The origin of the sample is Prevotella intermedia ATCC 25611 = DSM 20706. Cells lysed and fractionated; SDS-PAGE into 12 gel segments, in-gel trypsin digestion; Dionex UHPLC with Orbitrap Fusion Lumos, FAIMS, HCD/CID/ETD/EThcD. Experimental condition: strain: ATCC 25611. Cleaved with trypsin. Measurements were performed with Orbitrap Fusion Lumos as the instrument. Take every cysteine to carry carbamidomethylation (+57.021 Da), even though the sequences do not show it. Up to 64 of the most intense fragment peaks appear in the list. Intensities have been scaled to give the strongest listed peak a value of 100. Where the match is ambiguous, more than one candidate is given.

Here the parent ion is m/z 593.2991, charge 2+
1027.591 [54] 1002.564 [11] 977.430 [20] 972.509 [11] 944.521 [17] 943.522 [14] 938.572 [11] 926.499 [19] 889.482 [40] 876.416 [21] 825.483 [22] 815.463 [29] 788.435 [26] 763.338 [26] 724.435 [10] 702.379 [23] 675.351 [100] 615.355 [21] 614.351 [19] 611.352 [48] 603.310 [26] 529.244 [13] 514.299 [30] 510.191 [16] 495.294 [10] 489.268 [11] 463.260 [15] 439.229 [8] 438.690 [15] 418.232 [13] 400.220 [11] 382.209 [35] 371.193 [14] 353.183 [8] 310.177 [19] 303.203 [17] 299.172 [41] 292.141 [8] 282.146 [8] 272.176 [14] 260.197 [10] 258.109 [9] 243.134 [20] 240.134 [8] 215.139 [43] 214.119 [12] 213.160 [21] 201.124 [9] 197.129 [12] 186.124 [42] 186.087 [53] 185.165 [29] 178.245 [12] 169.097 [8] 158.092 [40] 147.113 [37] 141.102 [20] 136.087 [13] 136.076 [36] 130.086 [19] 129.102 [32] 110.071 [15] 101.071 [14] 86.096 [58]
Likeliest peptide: (+26)-HQDELNLYK
Probability correct: 35%
Runners-up: something else - 65%
Marked peaks: 147.113: y1; 310.177: y2; 292.141: b2; 763.338: b6; 876.416: b7; 129.102: y1-H2O; 130.086: y1-NH3; 136.087: a1; 86.096: immonium L/I; 101.071: immonium Q; 110.071: immonium H; 136.076: immonium Y